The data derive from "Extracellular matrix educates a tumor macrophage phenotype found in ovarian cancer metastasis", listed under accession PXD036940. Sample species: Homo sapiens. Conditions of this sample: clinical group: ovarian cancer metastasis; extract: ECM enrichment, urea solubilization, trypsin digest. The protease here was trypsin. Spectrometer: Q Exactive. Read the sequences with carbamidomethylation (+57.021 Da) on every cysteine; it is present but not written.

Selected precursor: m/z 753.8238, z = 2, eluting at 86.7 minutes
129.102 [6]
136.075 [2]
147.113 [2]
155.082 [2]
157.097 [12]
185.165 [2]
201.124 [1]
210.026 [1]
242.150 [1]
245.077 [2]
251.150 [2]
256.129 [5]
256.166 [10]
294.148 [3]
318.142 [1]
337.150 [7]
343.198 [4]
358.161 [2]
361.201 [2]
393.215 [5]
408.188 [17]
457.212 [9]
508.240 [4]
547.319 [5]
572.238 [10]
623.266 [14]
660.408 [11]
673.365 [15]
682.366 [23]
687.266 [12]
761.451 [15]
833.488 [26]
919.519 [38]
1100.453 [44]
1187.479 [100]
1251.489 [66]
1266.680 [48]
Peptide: (+43.01)-LVSSENFDDYM(+15.99)K
Probability correct: 90%
Molecular formula: C64H95N15O25S; Intensity explained: 57%; Bonds covered: 8 of 11; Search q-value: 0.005; Measured neutral mass: 1505.633 Da; Order not fixed by the main ion series: S4-F7
Matched peaks:
129.102 [6] a1+
136.075 [2] Y immonium
147.113 [2] y1+
155.082 [2] unknown
157.097 [12] b1+
185.165 [2] unknown
201.124 [1] unknown
210.026 [1] unknown
242.150 [1] unknown
245.077 [2] unknown
251.150 [2] unknown
256.129 [5] unknown
256.166 [10] b2+
294.148 [3] y2+
318.142 [1] unknown
337.150 [7] unknown
343.198 [4] b3+
358.161 [2] unknown
361.201 [2] unknown
393.215 [5] y3-CH4SO+
408.188 [17] unknown
457.212 [9] y3+
508.240 [4] y4-CH4SO+
547.319 [5] unknown
572.238 [10] y4+
623.266 [14] y5-CH4SO+
660.408 [11] unknown
673.365 [15] unknown
682.366 [23] unknown
687.266 [12] y5+
761.451 [15] unknown
833.488 [26] unknown
919.519 [38] unknown
1100.453 [44] y9-CH4SO+
1187.479 [100] y10-CH4SO+
1251.489 [66] y10+
1266.680 [48] unknown